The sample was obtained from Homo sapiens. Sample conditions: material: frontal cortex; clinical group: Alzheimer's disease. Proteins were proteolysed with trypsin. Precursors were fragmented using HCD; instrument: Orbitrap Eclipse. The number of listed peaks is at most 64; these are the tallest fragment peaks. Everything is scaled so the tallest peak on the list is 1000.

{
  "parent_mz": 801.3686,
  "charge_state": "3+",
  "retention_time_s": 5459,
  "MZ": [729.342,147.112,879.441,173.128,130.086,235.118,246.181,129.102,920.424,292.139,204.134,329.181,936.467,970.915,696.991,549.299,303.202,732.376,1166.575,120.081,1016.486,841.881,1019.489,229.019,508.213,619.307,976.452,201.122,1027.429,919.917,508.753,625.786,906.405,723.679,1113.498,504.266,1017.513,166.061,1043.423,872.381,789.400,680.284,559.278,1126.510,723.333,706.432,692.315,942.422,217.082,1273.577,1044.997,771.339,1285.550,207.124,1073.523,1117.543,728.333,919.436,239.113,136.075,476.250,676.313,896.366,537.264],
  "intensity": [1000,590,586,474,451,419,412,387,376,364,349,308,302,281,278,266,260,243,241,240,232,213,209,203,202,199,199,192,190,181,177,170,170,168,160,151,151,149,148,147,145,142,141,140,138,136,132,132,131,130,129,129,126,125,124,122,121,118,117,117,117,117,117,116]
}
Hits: {"TDPHLC(cam)D(cam)FLETHFLDEEVK": 0.50, "TDPH(cam)LC(cam)DFLETHFLDEEVK": 0.35}
The peaks do not settle the modification site.
Protein's organism: Homo sapiens
Observed mass: 2401.084 Da
What each peak is (top candidate): 120.081 = imm(F), 129.102 = y1-H2O, 130.086 = y1-NH3, 147.112 = y1, 217.082 = b2, 246.181 = y2, 504.266 = y4, 508.753 = y8²⁺, 559.278 = y9²⁺, 680.284 = int(PHLC(cam)D(cam)), 696.991 = y16³⁺, 729.342 = y17³⁺, 732.376 = y6, 879.441 = y7, 896.366 = b7, 919.917 = y14²⁺, 920.424 = y14²⁺ iso1, 976.452 = y15²⁺, 1043.423 = b8, 1044.997 = y16²⁺, 1117.543 = y9, 1285.550 = b10